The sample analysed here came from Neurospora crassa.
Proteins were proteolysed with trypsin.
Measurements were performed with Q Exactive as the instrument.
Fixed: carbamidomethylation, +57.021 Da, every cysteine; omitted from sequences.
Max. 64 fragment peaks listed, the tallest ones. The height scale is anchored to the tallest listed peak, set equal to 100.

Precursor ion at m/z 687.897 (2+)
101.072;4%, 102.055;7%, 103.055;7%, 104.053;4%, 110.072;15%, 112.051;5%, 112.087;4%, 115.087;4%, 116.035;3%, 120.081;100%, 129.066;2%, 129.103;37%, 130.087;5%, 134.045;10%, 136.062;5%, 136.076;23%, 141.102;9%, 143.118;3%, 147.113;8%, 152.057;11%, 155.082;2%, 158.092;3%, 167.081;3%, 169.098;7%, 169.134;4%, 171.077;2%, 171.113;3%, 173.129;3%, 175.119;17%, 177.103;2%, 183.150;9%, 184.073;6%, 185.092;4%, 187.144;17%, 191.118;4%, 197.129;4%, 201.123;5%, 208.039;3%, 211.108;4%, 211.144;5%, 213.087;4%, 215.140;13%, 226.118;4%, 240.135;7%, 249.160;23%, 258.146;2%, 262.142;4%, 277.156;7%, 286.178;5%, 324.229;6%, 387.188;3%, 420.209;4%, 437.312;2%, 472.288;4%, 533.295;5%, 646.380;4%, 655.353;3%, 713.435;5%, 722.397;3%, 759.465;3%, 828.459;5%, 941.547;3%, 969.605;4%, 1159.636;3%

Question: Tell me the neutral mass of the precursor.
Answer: The m/z less the proton mass (1.00728), all multiplied by 2, is 1373.779 Da.

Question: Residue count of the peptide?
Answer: The peptide is 12 residues long.

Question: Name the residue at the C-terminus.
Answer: The residue is lysine (K).

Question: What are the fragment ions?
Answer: 147.113: y1 +K | 262.142: y2 +D | 420.209: y4 +GT | 533.295: y5 +L | 646.380: y6 +L | 759.465: y7 +L | 969.605: y9 +PI | 277.156: b2 +LY | 129.103: y1-H2O | 130.087: y1-NH3 | 249.160: a2 | 102.055: immonium E | 136.076: immonium Y

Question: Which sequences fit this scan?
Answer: LYEPILLLGTDK, 99%

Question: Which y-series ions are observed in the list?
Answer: y1, y2, y4, y5, y6, y7 and y9.

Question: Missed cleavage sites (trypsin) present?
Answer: The peptide contains none.

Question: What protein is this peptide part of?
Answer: Small ribosomal subunit protein uS9 (rps-16, Q7SFJ9), residues 47 to 58.